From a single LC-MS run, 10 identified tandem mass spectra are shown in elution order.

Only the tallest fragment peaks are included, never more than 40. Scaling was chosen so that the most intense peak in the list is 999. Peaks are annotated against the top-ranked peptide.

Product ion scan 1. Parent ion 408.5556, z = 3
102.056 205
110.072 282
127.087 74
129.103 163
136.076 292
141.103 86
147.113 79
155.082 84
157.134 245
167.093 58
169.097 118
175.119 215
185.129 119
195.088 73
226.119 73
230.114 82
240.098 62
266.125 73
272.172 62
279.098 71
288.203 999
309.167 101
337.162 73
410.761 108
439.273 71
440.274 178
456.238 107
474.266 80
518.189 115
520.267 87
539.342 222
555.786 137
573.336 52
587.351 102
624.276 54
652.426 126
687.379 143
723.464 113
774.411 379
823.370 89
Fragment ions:
| m/z | ion |
|---|---|
| 175.119 | y1 +R |
| 288.203 | y2 +I |
| 474.266 | y4 +AD |
| 573.336 | y5 +V |
| 687.379 | y6 +N |
| 774.411 | y7 +S |
| 456.238 | y8++ +H |
| 520.267 | y10++ +AG |
| 555.786 | y11++ +A |
| 185.129 | b2 +IA |
| 157.134 | a2 |
| 167.093 | int(GH-CO) |
| 195.088 | int(GH) |
| 266.125 | int(AGH) |
| 337.162 | int(AAGH) |
| 110.072 | imm H |
Peptide: IAAGHSNVADIR 99%
Mass error: +2.6 ppm; Cleavages seen: 9 of 11
Probable co-eluting peptide: QEYDESGPAIVHRK, 4+, precursor 407.96. Ions: y1 147.113, y3 440.274, y4 539.342, y5 652.426, y6 723.464

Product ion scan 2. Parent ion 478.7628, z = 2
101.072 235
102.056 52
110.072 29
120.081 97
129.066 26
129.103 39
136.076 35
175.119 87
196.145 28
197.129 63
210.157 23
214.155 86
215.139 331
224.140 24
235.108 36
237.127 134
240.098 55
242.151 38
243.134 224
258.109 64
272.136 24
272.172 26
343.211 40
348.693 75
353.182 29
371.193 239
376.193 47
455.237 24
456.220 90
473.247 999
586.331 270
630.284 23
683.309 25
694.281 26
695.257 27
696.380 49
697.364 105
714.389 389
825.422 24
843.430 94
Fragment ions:
| m/z | ion |
|---|---|
| 175.119 | y1 +R |
| 376.193 | y3 +SN |
| 473.247 | y4 +P |
| 237.127 | y4++ |
| 586.331 | y5 +I |
| 714.389 | y6 +Q |
| 843.430 | y7 +E |
| 243.134 | b2 +LE |
| 371.193 | b3 +Q |
| 272.136 | y2-NH3 |
| 455.237 | y4-H2O |
| 456.220 | y4-NH3 |
| 696.380 | y6-H2O |
| 697.364 | y6-NH3 |
| 348.693 | y6-H2O++ |
| 825.422 | y7-H2O |
| 353.182 | b3-H2O |
| 215.139 | a2 |
| 214.155 | int(QI-CO) |
| 240.098 | int(EQ-H2O) |
| 242.151 | int(QI) |
| 258.109 | int(EQ) |
| 101.072 | imm Q |
| 102.056 | imm E |
Peptide: LEQIPSNR 99%
Mass error: +2.5 ppm; Cleavages seen: 6 of 7

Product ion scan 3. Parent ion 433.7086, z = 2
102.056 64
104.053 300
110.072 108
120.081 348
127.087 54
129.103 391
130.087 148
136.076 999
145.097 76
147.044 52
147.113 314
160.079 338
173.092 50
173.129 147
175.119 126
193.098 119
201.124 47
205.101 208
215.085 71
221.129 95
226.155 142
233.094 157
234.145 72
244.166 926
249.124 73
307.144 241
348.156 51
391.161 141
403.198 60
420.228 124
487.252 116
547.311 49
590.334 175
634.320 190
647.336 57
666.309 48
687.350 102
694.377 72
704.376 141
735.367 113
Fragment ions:
| m/z | ion |
|---|---|
| 147.113 | y1 +K |
| 244.166 | y2 +P |
| 487.252 | y5 +GAD |
| 634.320 | y6 +F |
| 735.367 | y7 +T |
| 233.094 | b2 +MT |
| 129.103 | y1-H2O |
| 130.087 | y1-NH3 |
| 226.155 | y2-H2O |
| 215.085 | b2-H2O |
| 205.101 | a2 |
| 221.129 | int(TF-CO) |
| 249.124 | int(TF) |
| 391.161 | int(FGAD) |
| 104.053 | imm M |
| 120.081 | imm F |
Peptide: MTFGADPK 99%
Mass error: +2.6 ppm; Cleavages seen: 5 of 7

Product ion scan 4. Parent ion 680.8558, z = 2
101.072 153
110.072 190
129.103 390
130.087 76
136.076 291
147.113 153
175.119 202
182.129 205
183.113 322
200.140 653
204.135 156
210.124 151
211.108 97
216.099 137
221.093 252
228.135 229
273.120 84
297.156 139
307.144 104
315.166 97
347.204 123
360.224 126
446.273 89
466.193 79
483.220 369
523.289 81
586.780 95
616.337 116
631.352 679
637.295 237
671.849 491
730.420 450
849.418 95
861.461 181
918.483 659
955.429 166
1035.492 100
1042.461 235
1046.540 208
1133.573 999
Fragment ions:
| m/z | ion |
|---|---|
| 175.119 | y1 +R |
| 347.204 | y3 +TA |
| 446.273 | y4 +V |
| 631.352 | y6 +GQ |
| 730.420 | y7 +V |
| 861.461 | y8 +M |
| 918.483 | y9 +G |
| 1046.540 | y10 +Q |
| 1133.573 | y11 +S |
| 228.135 | b2 +QV |
| 315.166 | b3 +S |
| 210.124 | b2-H2O |
| 211.108 | b2-NH3 |
| 297.156 | b3-H2O |
| 483.220 | b5-NH3 |
| 101.072 | a1 |
| 200.140 | a2 |
| 671.849 | p-H2O++ |
| 216.099 | int(SQ) |
| 273.120 | int(SQG) |
Peptide: QVSQGMVGQVTAR 99%
Mass error: +3.1 ppm; Cleavages seen: 9 of 12
Probable co-eluting peptide: YGVSSNC[Carbamidomethyl]AYGVGK, 2+, precursor 681.31. Ions: y1 147.113, y2 204.135, b2 221.093, y4 360.224, y5 523.289, y9 955.429, y10 1042.461

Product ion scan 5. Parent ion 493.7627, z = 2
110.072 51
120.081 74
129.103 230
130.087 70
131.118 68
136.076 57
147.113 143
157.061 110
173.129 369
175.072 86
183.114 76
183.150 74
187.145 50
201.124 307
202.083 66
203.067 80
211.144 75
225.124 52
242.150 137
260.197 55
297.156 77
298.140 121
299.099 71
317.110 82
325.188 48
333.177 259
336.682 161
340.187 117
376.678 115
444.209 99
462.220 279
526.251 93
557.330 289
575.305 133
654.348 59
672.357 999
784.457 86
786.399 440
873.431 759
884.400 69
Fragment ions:
| m/z | ion |
|---|---|
| 147.113 | y1 +K |
| 260.197 | y2 +I |
| 557.330 | y5 +PAE |
| 784.457 | y8 +GGI |
| 203.067 | b2 +SD |
| 317.110 | b4 +GG |
| 129.103 | y1-H2O |
| 130.087 | y1-NH3 |
| 299.099 | b4-H2O |
| 175.072 | a2 |
Peptide: SDGGIPAEIK 90%
Mass error: +2.9 ppm; Cleavages seen: 5 of 9

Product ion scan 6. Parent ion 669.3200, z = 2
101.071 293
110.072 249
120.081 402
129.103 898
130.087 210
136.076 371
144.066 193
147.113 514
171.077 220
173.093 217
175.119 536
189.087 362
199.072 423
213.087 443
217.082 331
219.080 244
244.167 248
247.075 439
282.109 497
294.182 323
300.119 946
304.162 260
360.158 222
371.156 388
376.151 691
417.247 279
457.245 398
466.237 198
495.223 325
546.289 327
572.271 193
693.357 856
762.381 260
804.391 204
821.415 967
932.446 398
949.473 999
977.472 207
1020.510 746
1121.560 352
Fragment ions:
| m/z | ion |
|---|---|
| 175.119 | y1 +R |
| 304.162 | y2 +E |
| 417.247 | y3 +L |
| 546.289 | y4 +E |
| 693.357 | y5 +F |
| 821.415 | y6 +Q |
| 949.473 | y7 +Q |
| 1020.510 | y8 +A |
| 1121.560 | y9 +T |
| 217.082 | b2 +DT |
| 804.391 | y6-NH3 |
| 932.446 | y7-NH3 |
| 466.237 | y7-H2O++ |
| 199.072 | b2-H2O |
| 300.119 | b3-H2O |
| 371.156 | b4-H2O |
| 189.087 | a2 |
| 173.093 | int(TA) |
| 101.071 | imm Q |
| 120.081 | imm F |
Peptide: DTTAQQFELER 99%
Mass error: -0.3 ppm; Cleavages seen: 9 of 10

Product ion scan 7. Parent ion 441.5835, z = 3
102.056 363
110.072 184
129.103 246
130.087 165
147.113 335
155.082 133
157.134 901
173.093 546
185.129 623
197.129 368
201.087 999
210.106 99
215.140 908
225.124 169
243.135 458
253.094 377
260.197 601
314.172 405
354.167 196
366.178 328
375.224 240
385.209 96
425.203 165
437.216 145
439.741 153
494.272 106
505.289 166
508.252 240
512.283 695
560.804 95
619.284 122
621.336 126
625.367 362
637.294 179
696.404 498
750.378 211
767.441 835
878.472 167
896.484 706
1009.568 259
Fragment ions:
| m/z | ion |
|---|---|
| 147.113 | y1 +K |
| 260.197 | y2 +L |
| 375.224 | y3 +D |
| 512.283 | y4 +H |
| 625.367 | y5 +I |
| 696.404 | y6 +A |
| 767.441 | y7 +A |
| 896.484 | y8 +E |
| 1009.568 | y9 +L |
| 505.289 | y9++ |
| 185.129 | b2 +IA |
| 314.172 | b3 +E |
| 129.103 | y1-H2O |
| 130.087 | y1-NH3 |
| 494.272 | y4-H2O |
| 878.472 | y8-H2O |
| 439.741 | y8-H2O++ |
| 560.804 | y10-H2O++ |
| 157.134 | a2 |
| 173.093 | int(AE-CO) |
| 201.087 | int(AE) |
| 215.140 | int(EL-CO) |
| 225.124 | int(EL-H2O) |
| 243.135 | int(EL) |
| 253.094 | int(HD) |
| 366.178 | int(IHD) |
| 385.209 | int(LEAA) |
| 437.216 | int(AIHD) |
| 102.056 | imm E |
| 110.072 | imm H |
Peptide: IAELEAAIHDLK 99%
Mass error: +3.4 ppm; Cleavages seen: 10 of 11

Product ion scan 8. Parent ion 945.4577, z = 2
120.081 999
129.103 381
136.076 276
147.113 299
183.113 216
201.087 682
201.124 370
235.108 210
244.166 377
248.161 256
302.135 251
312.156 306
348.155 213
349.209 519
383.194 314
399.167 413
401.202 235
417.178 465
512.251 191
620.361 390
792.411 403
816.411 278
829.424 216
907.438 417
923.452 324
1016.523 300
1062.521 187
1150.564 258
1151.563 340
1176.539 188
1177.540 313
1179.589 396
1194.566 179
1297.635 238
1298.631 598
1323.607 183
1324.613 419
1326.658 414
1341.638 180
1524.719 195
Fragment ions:
| m/z | ion |
|---|---|
| 147.113 | y1 +K |
| 244.166 | y2 +P |
| 816.411 | y7 |
| 1016.523 | y9 +SI |
| 1179.589 | y10 +Y |
| 1326.658 | y11 +F |
| 201.124 | b2 +VT |
| 401.202 | b4 +EA |
| 129.103 | y1-H2O |
| 183.113 | b2-H2O |
| 312.156 | b3-H2O |
| 383.194 | b4-H2O |
| 302.135 | int(TEA) |
| 120.081 | imm F |
| 136.076 | imm Y |
Peptide: VTEAYFYSISENELPK 90%
Mass error: -4.6 ppm; Cleavages seen: 8 of 15

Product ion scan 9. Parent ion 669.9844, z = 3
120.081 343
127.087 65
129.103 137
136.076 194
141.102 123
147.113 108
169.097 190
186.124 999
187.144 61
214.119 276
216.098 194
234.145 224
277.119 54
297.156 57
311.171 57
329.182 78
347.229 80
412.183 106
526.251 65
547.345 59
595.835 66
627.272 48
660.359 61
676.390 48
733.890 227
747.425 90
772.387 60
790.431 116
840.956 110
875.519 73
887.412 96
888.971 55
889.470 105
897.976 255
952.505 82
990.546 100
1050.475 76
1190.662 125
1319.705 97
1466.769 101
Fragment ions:
| m/z | ion |
|---|---|
| 147.113 | y1 +K |
| 526.251 | y4 +DTY |
| 772.387 | y6 +FV |
| 887.412 | y7 +D |
| 1050.475 | y8 +Y |
| 216.098 | b2 +TN |
| 627.272 | b6 |
| 129.103 | y1-H2O |
| 297.156 | int(PAQ) |
| 412.183 | int(PAQD) |
| 120.081 | imm F |
| 136.076 | imm Y |
Peptide: TNPAQDLAFYDFVDTYK 90%
Mass error: +2.6 ppm; Cleavages seen: 7 of 16

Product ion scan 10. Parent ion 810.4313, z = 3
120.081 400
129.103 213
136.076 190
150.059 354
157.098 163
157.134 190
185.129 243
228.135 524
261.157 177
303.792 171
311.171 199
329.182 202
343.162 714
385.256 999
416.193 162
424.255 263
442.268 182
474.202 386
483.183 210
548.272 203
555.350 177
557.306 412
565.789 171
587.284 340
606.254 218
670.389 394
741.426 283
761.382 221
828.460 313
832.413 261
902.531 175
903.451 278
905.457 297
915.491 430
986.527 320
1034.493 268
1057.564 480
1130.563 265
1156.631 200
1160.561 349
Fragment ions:
| m/z | ion |
|---|---|
| 385.256 | y3 +PLR |
| 557.306 | y5 +GD |
| 670.389 | y6 +I |
| 741.426 | y7 +A |
| 828.460 | y8 +S |
| 915.491 | y9 +S |
| 986.527 | y10 +A |
| 1057.564 | y11 +A |
| 1156.631 | y12 +V |
| 185.129 | b2 +AI |
| 548.272 | b5 +TDF |
| 1160.561 | b12 |
| 157.134 | a2 |
| 329.182 | int(VAAS) |
| 343.162 | int(IDGG) |
| 120.081 | imm F |
Peptide: AITDFIDGGGNVLVAASSAIGDPLR 99%
Mass error: +5.0 ppm; Cleavages seen: 12 of 24

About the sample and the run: The sample was prepared from Actinia fragacea. Peptides were generated by digestion with trypsin. MS2 spectra: HCD, acquired on Q Exactive HF.